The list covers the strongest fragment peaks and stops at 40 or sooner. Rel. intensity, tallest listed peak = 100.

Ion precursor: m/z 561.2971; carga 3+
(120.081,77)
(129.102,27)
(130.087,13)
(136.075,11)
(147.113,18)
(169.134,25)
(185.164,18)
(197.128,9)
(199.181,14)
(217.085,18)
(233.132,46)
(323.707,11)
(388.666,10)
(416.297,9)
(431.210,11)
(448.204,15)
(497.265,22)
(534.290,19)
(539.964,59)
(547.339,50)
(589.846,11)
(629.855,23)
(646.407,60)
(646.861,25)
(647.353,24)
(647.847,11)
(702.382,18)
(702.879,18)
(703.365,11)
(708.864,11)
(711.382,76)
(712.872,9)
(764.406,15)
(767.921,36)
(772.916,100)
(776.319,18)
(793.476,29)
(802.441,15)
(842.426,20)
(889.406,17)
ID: M(ox)LEDRDLFVMRLK
Confidence: almost certain, 99%
Modified residues: oxidation on M1; Calculated monoisotopic mass: 1680.8691 Da; Mass error: +0.2 ppm; Matched intensity: 61%; Bonds covered: 9 of 12; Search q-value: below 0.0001; Organism: Mus musculus
Fragment annotation:
(120.081,77) = imm. F
(129.102,27) = y(1)-H2O
(130.087,13) = y(1)-NH3
(136.075,11) = none
(147.113,18) = y(1)
(169.134,25) = none
(185.164,18) = none
(197.128,9) = b(2)-CH4SO
(199.181,14) = none
(217.085,18) = none
(233.132,46) = a(2)
(323.707,11) = y(5)²⁺
(388.666,10) = b(6)²⁺
(416.297,9) = y(3)
(431.210,11) = none
(448.204,15) = none
(497.265,22) = none
(534.290,19) = none
(539.964,59) = parent-CH4SO³⁺
(547.339,50) = y(4)
(589.846,11) = none
(629.855,23) = none
(646.407,60) = y(5)
(646.861,25) = y(10)²⁺
(647.353,24) = none
(647.847,11) = none
(702.382,18) = y(11)-H2O²⁺
(702.879,18) = y(11)-H2O²⁺ iso1
(703.365,11) = none
(708.864,11) = none
(711.382,76) = y(11)²⁺
(712.872,9) = none
(764.406,15) = none
(767.921,36) = y(12)²⁺
(772.916,100) = none
(776.319,18) = b(6)
(793.476,29) = y(6)
(802.441,15) = none
(842.426,20) = none
(889.406,17) = b(7)

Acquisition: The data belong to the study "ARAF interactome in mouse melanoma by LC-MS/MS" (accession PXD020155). Material from Mus musculus was analysed. Sample conditions: strain: NRAS-mutated mouse melanoma cells; material: cultured melanoma cells; medium: HAM F-12 with 10% fetal bovine serum; extract: anti-ARAF immunoprecipitation, on-bead tryptic digest. Proteins were digested with trypsin. Measured on Q Exactive HF-X (HCD).